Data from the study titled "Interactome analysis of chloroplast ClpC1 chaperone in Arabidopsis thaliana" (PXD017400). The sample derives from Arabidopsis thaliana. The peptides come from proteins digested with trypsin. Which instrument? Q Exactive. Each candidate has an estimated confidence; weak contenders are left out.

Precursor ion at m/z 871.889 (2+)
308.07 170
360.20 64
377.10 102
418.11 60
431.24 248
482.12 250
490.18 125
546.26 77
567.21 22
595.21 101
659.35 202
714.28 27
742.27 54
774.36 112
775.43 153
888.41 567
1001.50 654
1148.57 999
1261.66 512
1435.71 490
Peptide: M(ox)C(cam)C(pam)LFINDLDAGAGR
Assignment confidence: strong
Modified residues: oxidation on M1, carbamidomethylation on C2 and propionamide on C3
Chemical formula: C71H115N21O24S3
Intensity explained: 89%
Backbone bonds with an ion: 9 of 14
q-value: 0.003
Observed mass: 1741.763 Da
Order not fixed by the main ion series: M1-C2, N7-D8, G12-R15
Fragment matches:
y11 1148.57
y10 1001.50
y9 888.41
y12 1261.66
y13 1435.71
b3 482.12
y5 431.24
y7 659.35
b2 308.07
b4 595.21
y6 546.26
y4 360.20
b5 742.27
a5 714.28
a4 567.21